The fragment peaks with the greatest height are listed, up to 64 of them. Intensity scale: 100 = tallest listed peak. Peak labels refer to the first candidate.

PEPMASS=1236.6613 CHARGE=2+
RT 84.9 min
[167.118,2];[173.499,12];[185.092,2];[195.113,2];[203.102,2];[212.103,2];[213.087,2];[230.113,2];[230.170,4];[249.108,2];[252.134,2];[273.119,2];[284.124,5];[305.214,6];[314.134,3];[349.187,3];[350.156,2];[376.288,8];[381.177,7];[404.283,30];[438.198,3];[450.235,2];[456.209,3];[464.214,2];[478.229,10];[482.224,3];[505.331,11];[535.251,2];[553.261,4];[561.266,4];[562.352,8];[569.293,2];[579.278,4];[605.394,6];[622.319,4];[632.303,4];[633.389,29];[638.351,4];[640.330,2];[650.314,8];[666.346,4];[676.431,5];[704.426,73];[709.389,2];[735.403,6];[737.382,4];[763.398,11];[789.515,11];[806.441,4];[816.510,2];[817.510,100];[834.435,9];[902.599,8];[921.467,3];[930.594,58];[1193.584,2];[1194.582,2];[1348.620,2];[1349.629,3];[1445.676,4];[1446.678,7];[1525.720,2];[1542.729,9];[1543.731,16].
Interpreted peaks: 249.108 y2, 350.156 y3, 1348.620 y14, 1445.676 y15, 1542.729 y16, 404.283 b1, 505.331 b2, 562.352 b3, 633.389 b4, 704.426 b5, 817.510 b6, 930.594 b7, 376.288 a1, 605.394 a4, 676.431 a5, 789.515 a6, 902.599 a7, 167.118 internal-PP-28, 185.092 internal-TT-18, 195.113 internal-PP, 203.102 internal-TT, 212.103 internal-QT-18, 230.113 internal-QT, 252.134 internal-PPG, 273.119 internal-SGQ, 284.124 internal-PGE, 349.187 internal-PPPG, 381.177 internal-PPGE, 456.209 internal-PGETA, 478.229 internal-PPPGE, 482.224 internal-PPGET, 553.261 internal-PPGETA, 569.293 internal-PGETAL, 579.278 internal-PPPGET, 305.214 whole tag, 1349.629 y14 M+1, 1543.731 y16 M+1
Top hit: (tmtpro)-VTGAALIPPPGETALASSGQTTE 99%
Modified residues: a TMTpro tag on the N-terminus | Molecular formula: C101[13C]7H179N25[15N]2O38 | Monoisotopic mass: 2471.3080 Da | Bond coverage: 11 of 22 | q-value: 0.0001 | Precursor neutral mass: 2471.308 Da

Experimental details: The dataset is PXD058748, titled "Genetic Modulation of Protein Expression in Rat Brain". The sample material stems from Rattus norvegicus. Digestion: trypsin. Instrument and fragmentation method: Orbitrap Fusion, HCD.